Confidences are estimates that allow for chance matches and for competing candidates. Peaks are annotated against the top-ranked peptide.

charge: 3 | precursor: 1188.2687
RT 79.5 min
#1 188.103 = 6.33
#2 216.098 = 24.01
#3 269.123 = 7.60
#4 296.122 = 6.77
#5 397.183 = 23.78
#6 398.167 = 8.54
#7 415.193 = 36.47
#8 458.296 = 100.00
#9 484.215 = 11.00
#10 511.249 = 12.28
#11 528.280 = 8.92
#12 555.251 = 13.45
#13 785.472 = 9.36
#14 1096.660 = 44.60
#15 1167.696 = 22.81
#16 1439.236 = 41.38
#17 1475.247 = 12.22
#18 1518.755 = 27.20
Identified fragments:
- 458.296: y4
- 1096.660: y10
- 1439.236: y26(2+)
- 415.193: b5
- 216.098: b2
- 397.183: b5-18
- 1167.696: y11
- 511.249: b6-17
- 785.472: y7
- 528.280: b6
- 398.167: b5-17
- 269.123: b3-18
- 188.103: a2
Peptide call: NTAGAISAPSESTGTIIC(cam)KDEYEAPTIVLDPTIK
P(correct): 60%
Neutral mass: 3561.784 Da

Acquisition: The sample is from Mus musculus. Experimental condition: material: soleus muscle fiber sarcoplasm, laser-microdissected; extract: tryptic digest. Peptides were generated by digestion with trypsin. Mass spectrometer: Q Exactive.